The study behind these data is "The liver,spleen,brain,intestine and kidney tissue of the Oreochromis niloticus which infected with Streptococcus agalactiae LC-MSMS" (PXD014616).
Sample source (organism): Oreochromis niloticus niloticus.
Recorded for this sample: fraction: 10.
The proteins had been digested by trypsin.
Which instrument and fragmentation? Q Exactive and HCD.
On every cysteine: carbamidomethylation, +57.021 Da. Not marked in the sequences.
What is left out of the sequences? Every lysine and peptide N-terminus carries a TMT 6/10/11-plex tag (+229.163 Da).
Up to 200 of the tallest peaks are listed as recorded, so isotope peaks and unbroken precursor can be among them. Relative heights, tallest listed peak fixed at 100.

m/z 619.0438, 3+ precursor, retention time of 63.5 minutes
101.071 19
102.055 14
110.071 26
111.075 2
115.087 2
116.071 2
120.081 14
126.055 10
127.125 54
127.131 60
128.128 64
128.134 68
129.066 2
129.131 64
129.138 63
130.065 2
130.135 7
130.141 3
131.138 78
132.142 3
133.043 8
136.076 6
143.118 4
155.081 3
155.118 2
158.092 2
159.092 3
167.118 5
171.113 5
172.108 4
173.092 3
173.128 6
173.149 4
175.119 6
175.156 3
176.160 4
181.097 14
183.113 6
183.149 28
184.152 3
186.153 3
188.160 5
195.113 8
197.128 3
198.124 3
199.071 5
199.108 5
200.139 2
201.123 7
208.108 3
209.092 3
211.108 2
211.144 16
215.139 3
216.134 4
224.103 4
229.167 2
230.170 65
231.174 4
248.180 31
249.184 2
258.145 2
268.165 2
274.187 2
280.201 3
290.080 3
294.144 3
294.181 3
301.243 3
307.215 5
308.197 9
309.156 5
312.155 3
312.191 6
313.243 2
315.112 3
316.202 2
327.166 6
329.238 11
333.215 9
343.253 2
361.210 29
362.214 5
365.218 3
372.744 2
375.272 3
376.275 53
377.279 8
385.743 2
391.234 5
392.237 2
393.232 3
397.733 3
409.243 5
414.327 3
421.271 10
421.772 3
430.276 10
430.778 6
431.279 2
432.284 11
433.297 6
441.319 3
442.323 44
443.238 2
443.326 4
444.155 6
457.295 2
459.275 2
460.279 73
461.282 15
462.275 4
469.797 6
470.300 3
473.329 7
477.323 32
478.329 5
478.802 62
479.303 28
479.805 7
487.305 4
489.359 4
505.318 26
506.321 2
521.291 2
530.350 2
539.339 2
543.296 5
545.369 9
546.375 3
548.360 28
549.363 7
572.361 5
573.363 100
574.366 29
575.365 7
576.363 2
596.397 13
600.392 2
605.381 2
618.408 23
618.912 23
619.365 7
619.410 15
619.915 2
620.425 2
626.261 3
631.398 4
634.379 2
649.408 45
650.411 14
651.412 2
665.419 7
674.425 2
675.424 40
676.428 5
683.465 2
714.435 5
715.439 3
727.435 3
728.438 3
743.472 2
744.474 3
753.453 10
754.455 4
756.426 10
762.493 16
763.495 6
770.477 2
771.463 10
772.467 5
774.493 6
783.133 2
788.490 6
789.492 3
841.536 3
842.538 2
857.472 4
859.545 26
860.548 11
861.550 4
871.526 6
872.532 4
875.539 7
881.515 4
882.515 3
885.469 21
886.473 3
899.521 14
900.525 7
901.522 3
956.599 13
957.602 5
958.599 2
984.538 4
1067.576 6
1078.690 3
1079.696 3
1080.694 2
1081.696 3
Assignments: 376.28 = y1 | 477.32 = y2 | 548.36 = y3 | 649.41 = y4 | 762.49 = y5 | 859.55 = y6 | 430.28 = y6 2+ | 956.60 = y7 | 478.80 = y7 2+ | 361.21 = b1 | 460.28 = b2 | 573.36 = b3 | 771.46 = b5 | 899.52 = b6 | 530.35 = y3-H2O | 631.40 = y4-H2O | 316.20 = y4-H2O 2+ | 744.47 = y5-H2O | 372.74 = y5-H2O 2+ | 841.54 = y6-H2O | 421.27 = y6-H2O 2+ | 469.80 = y7-H2O 2+ | 753.45 = b5-H2O | 881.52 = b6-H2O | 333.22 = a1 | 432.28 = a2 | 545.37 = a3 | 743.47 = a5 | 871.53 = a6 | 155.08 = int(TA-H2O) | 167.12 = int(PP-CO) | 171.11 = int(PT-CO) | 173.09 = int(TA) | 181.10 = int(PT-H2O) | 183.15 = int(IP-CO) | 195.11 = int(PP) | 197.13 = int(LT-H2O) | 199.11 = int(PT) | 211.14 = int(IP) | 215.14 = int(LT) | 294.18 = int(IPT-H2O) | 308.20 = int(PPL) | 309.16 = int(PTQ-H2O) | 312.19 = int(IPT) | 327.17 = int(PTQ) | 409.24 = int(PPLT) | 101.07 = immonium Q | 230.17 = whole tag | 127.13 = tag reporter | 127.13 = tag reporter | 128.13 = tag reporter | 128.13 = tag reporter | 129.13 = tag reporter | 129.14 = tag reporter | 130.14 = tag reporter | 130.14 = tag reporter | 131.14 = tag reporter | 132.14 = tag reporter isotope | 184.15 = int(IP-CO) isotope | 231.17 = whole tag isotope | 362.21 = b1 isotope | 377.28 = y1 isotope | 421.77 = y6-H2O 2+ isotope | 430.78 = y6 2+ isotope | 431.28 = y6 2+ 2nd isotope | 461.28 = b2 isotope | 470.30 = y7-H2O 2+ isotope | 478.33 = y2 isotope | 479.30 = y7 2+ isotope | 479.81 = y7 2+ 2nd isotope | 546.38 = a3 isotope | 549.36 = y3 isotope | 574.37 = b3 isotope | 575.37 = b3 2nd isotope | 576.36 = b3 3rd isotope | 650.41 = y4 isotope | 651.41 = y4 2nd isotope | 754.46 = b5-H2O isotope | 763.50 = y5 isotope | 772.47 = b5 isotope | 842.54 = y6-H2O isotope | 860.55 = y6 isotope | 861.55 = y6 2nd isotope | 872.53 = a6 isotope | 882.52 = b6-H2O isotope | 900.53 = b6 isotope | 901.52 = b6 2nd isotope | 957.60 = y7 isotope | 958.60 = y7 2nd isotope
Call: MVIPTQPPLTATK
Probability correct: 99%
Modifications: only the fixed ones | Chemical formula: C79[13C]8H149N17[15N]2O22S | Error: +2.2 ppm | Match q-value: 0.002 | Protein: LIM domain containing preferred translocation partner in lipoma (LPP, I3KT78) | Location: 163-175 | Residues whose order the peaks leave open: P4-T5